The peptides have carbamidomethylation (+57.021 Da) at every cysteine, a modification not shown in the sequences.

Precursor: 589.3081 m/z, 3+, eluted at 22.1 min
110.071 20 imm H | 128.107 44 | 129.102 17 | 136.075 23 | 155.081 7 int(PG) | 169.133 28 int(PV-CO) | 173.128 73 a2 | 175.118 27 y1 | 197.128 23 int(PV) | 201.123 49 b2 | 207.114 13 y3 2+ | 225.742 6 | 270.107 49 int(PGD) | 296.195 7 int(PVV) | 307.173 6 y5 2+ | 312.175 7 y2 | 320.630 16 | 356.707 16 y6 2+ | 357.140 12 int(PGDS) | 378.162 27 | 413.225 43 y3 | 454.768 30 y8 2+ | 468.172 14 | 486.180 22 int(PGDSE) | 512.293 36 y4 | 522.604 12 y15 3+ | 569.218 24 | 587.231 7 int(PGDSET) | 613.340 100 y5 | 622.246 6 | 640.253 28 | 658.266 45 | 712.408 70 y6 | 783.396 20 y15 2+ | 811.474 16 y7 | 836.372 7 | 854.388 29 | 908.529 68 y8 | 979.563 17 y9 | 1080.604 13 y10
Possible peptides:
* VTPGDSETAPVVTVTHR 0.99
Calculated mass: 1764.9006 Da
Precursor error: +1.0 ppm
Bonds covered: 11 of 16
Protein match: SLAM family member 5 (CD84, Q9UIB8)
Position in protein: 63-79
Precursor neutral mass: 1764.902 Da
Order taken from the database: V1-T2, P3-E7

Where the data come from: Species: Homo sapiens. Experimental condition: material: urine; clinical group: healthy; extract: protein fraction (ultrafiltration retentate, digested); fraction: fraction 6; method: LC-MS/MS, Q Exactive. Peptides were fragmented with HCD.